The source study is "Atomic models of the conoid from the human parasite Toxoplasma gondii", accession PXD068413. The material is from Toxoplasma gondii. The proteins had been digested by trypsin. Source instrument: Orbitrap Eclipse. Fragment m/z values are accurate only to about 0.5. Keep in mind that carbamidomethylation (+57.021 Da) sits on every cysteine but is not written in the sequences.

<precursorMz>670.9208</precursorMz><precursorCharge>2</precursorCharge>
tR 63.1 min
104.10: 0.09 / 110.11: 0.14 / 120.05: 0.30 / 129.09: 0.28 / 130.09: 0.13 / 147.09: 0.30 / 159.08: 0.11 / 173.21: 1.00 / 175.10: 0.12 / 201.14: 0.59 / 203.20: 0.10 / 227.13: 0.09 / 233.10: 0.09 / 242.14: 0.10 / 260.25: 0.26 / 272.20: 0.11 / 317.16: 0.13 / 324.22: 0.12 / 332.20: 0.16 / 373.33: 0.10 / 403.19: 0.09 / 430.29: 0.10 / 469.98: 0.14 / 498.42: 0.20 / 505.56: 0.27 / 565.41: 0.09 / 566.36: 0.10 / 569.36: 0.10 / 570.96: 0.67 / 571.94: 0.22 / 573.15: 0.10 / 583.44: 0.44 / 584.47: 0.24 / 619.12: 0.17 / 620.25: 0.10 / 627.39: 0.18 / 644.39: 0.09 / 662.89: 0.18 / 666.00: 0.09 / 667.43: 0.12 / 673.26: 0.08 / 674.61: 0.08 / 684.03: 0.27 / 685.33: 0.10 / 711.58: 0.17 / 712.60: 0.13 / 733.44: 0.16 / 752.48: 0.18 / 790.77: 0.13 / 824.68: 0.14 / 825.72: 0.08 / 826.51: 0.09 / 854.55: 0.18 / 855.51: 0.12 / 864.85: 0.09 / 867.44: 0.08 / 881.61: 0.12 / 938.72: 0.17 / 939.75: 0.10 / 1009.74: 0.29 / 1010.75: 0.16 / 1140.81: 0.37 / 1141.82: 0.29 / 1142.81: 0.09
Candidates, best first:
1. TVMANLKPLILK, firm
Modified residues: none
Calculated mass: 1339.8261 Da
Mass error: +0.7 ppm
Share of listed intensity explained: 55%
Cleavages seen: 9 of 11
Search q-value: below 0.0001
Measured neutral mass: 1339.827 Da
Order not fixed by the main ion series: T1-V2, P8-L9
Ions assigned:
y_1 147.09
y_2 260.25
y_3 373.33
y_5 583.44
y_6 711.58
y_7 824.68
y_8 938.72
y_8++ 469.98
y_9 1009.74
y_9++ 505.56
y_10 1140.81
y_10++ 570.96
b_2 201.14
b_3 332.20
b_4 403.19
y_1-H2O 129.09
y_2-H2O 242.14
y_5-H2O 565.41
a_2 173.21
immonium M 104.10
y_7 M+1 825.72
y_8 M+1 939.75
y_9 M+1 1010.75
y_10 M+1 1141.82